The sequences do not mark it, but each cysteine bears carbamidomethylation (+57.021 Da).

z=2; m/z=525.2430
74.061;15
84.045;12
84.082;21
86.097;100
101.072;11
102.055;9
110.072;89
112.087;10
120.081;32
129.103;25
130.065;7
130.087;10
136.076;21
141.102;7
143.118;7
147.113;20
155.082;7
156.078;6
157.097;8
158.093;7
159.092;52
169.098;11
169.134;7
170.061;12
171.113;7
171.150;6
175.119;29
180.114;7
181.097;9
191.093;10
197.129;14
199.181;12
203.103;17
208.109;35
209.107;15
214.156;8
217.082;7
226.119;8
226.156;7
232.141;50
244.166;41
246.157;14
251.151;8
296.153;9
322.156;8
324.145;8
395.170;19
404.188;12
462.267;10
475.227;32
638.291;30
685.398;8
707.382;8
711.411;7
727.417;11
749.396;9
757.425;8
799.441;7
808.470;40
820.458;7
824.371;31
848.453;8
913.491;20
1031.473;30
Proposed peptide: QPWYAGDGR
Est. probability: 0.99
Molecular formula: C47H64N14O14
Calculated mass: 1048.4726 Da
Mass error: -1.1 ppm
Matched intensity: 32%
Backbone bonds with an ion: 6 of 8
From protein: Glycogen branching enzyme (SRIMR7_29830, A0ABY3Z8A4)
Taxon: Streptomyces rimosus
Residues whose order the peaks leave open: Q1-P2, G6-D7
Peaks accounted for:
mz,ion
159.092,Imm-W
232.141,y2
208.109,b2-H2O
475.227,y5
824.371,y7
638.291,y6
175.119,y1
136.076,Imm-Y
395.170,b3-NH3
84.045,Imm-Q-NH3
404.188,y4
101.072,a1
112.087,Imm-R-NH3
226.119,b2
158.093,y1-NH3

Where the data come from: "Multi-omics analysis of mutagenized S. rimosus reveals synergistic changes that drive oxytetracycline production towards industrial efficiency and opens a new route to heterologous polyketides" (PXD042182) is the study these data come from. Sample source (organism): Streptomyces rimosus subsp. rimosus. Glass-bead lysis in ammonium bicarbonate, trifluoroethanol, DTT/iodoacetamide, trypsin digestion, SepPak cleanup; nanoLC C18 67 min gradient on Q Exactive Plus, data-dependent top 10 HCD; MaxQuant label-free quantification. Enzyme used for proteolysis: trypsin. The software merged each recognised isotope cluster into one peak at charge 1.